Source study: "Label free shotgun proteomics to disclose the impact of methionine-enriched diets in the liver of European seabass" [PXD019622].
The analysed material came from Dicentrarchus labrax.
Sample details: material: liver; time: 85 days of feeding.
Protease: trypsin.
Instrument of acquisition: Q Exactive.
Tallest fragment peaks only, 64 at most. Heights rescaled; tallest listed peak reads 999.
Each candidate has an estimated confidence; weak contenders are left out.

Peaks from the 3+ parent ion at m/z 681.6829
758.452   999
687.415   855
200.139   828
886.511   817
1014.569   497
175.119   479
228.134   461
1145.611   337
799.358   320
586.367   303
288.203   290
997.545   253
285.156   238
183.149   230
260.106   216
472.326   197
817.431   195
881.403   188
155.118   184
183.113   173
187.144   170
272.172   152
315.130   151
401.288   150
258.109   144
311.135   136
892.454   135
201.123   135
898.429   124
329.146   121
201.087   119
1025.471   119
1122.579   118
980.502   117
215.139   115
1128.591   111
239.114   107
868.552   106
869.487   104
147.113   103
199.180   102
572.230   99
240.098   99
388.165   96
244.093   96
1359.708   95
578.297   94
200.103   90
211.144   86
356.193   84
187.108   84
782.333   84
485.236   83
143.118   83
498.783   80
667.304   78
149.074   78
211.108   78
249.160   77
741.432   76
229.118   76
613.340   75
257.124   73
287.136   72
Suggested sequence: NLGAEAQDVMQQATNAILR
ID confidence: confident, 99%
PTMs: none
Monoisotopic mass: 2042.0215 Da
Intensity explained: 76%
Bonds covered: 16 of 18
From protein: Probable ATP-dependent RNA helicase DDX46 (ddx46, A0A8P4KC62)
Peaks accounted for:
y(1) 175.119
y(2) 288.203
y(3) 401.288
y(4) 472.326
y(5) 586.367
y(6) 687.415
y(7) 758.452
y(8) 886.511
y(9) 1014.569
y(10) 1145.611
y(12) 1359.708
b(2) 228.134
b(3) 285.156
b(4) 356.193
b(5) 485.236
b(8) 799.358
b(9) 898.429
y(7)-NH3 741.432
y(8)-NH3 869.487
y(9)-NH3 997.545
y(9)-H2O^2 498.783
y(10)-NH3 1128.591
b(2)-NH3 211.108
b(7)-NH3 667.304
b(8)-NH3 782.333
b(9)-NH3 881.403
a(2) 200.139
internal-AQ 200.103
internal-AE 201.087
internal-GAE-H2O 240.098
internal-QD 244.093
internal-QQ 257.124
internal-GAE 258.109
internal-MQ 260.106
internal-ATN 287.136
internal-EAQ-H2O 311.135
internal-AQD 315.130
internal-EAQ 329.146
internal-MQQ 388.165